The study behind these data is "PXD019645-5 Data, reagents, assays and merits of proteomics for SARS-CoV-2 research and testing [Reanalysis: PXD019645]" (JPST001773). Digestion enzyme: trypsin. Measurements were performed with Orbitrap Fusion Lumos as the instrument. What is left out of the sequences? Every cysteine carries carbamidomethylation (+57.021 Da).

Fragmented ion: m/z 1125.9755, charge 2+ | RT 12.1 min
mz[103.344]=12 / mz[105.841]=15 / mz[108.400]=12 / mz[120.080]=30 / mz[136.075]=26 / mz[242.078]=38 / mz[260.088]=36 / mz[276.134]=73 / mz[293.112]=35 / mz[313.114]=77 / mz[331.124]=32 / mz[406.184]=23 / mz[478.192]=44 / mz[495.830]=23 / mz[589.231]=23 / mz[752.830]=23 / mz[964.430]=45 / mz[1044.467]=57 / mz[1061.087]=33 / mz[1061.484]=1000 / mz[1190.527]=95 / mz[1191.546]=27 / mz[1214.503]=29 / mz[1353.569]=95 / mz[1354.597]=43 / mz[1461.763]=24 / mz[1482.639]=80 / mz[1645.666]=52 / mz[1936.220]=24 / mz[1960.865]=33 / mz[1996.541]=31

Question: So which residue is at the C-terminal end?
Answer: R, that is, arginine.

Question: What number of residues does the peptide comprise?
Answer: A total of 19 residues.

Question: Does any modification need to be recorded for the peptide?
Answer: No.

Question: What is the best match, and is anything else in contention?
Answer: DGSAFQYEYEPPCTSLCAR - 99%

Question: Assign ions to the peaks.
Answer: 406.184 = y3+; 964.430 = y8+; 1061.484 = y9+; 1190.527 = y10+; 1482.639 = y12+; 260.088 = b3+; 331.124 = b4+; 478.192 = b5+; 1044.467 = y9-NH3+; 242.078 = b3-H2O+; 313.114 = b4-H2O+; 589.231 = b6-NH3+; 276.134 = int. FQ; 293.112 = int. YE; 120.080 = immonium F; 136.075 = immonium Y